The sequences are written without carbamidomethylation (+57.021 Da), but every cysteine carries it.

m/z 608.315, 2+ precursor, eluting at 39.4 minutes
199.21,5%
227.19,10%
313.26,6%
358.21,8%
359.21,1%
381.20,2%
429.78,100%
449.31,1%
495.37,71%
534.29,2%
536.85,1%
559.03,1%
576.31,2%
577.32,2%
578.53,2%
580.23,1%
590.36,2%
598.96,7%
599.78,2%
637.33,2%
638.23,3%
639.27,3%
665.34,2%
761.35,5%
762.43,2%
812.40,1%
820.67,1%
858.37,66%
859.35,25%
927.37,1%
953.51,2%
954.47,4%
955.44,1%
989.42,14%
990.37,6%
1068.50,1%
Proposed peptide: LIMPPMTQER (prob. 0.90)
Bonds covered: 3 of 9
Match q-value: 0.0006
Source protein: Ribosome-recycling factor, chloroplastic (CHLRE_03g156050v5, A0A2K3DW10)
Measured neutral mass: 1214.615 Da
Stretches of unproven order: P5-R10
Identified fragments:
199.21	a(2)
227.19	b(2)
358.21	b(3)
359.21	b(3) iso1
429.78	y(7)²⁺
495.37	y(8)²⁺
665.34	b(6)-H2O
761.35	y(6)
762.43	y(6) iso1
858.37	y(7)
859.35	y(7) iso1
989.42	y(8)
990.37	y(8) iso1

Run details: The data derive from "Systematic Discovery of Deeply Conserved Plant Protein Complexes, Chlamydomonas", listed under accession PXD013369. Sample from Chlamydomonas reinhardtii. Experimental condition: run type: fraction series; material: whole cells; fraction: 50. Protease: trypsin. Fragmented by CID. The fragment scans are low resolution (about ±0.5 m/z).